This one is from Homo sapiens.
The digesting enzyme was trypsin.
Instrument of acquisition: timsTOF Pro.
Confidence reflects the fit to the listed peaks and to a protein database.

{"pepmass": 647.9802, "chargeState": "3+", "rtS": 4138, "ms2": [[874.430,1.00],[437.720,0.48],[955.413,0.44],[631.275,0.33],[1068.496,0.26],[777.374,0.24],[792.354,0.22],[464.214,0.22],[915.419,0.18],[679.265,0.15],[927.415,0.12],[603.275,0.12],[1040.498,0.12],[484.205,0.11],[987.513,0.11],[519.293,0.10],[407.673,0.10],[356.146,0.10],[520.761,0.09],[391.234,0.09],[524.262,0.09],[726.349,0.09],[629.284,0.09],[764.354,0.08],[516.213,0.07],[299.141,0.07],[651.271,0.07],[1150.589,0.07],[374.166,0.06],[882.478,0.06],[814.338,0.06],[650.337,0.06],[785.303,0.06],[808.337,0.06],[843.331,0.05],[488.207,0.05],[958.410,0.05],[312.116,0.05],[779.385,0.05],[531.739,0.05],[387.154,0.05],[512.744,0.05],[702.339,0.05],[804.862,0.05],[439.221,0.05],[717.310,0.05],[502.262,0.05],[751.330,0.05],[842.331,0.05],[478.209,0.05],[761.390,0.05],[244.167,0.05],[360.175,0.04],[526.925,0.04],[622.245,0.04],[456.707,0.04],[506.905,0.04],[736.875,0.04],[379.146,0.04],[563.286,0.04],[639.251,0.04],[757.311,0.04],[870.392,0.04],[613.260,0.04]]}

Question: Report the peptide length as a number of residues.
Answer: Residue count: 15.

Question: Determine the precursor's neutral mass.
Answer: 1940.919 Da, obtained as 3 × (m/z − 1.00728).

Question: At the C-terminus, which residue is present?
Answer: Lysine (K).

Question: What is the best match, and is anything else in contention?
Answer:
1. LGFC[Propionamide]HYYLPEEQFPK (confidence 99%)

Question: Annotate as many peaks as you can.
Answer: 874.430 is y7; 437.720 is y7(2+); 955.413 is b7; 631.275 is int PEEQF; 1068.496 is b8; 777.374 is y6; 792.354 is b6; 927.415 is a7; 1040.498 is a8; 484.205 is int PEEQ; 987.513 is y8; 519.293 is y4; 356.146 is int PEE; 391.234 is y3; 629.284 is b5; 764.354 is a6; 1150.589 is y9; 387.154 is int EEQ; 502.262 is y4-NH3; 478.209 is b7(2+); 244.167 is y2; 622.245 is int FC[Propionamide]HY; 379.146 is int GFC[Propionamide]

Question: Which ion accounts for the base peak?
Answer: The ion y7 accounts for m/z 874.430: the last 7 residues (PEEQFPK), charge 1+.

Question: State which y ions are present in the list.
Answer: y2, y3, y4, y6, y7, y8 and y9.